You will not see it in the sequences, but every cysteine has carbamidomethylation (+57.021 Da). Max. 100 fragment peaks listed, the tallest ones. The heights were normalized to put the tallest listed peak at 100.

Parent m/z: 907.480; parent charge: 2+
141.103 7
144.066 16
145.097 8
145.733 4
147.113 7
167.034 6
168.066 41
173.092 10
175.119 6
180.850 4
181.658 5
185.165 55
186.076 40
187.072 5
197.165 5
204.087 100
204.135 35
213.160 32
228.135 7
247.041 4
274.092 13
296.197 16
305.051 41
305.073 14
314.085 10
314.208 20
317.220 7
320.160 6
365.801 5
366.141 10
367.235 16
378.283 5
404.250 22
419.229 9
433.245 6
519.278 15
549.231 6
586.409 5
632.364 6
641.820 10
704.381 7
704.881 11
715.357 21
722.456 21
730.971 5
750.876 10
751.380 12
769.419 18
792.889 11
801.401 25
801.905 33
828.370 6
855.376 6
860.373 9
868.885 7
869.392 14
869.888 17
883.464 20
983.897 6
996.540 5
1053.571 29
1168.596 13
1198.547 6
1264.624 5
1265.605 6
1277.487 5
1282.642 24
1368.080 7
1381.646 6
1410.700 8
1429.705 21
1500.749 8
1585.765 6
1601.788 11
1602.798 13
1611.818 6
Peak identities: none made
Peptide: no reliable match
Observed mass: 1812.945 Da

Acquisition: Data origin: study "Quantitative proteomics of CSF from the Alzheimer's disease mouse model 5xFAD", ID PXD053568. This sample is of Mus musculus origin. Sample conditions: material: cerebrospinal fluid. Digested with trypsin. The instrument was Q Exactive HF, and the fragmentation method was HCD.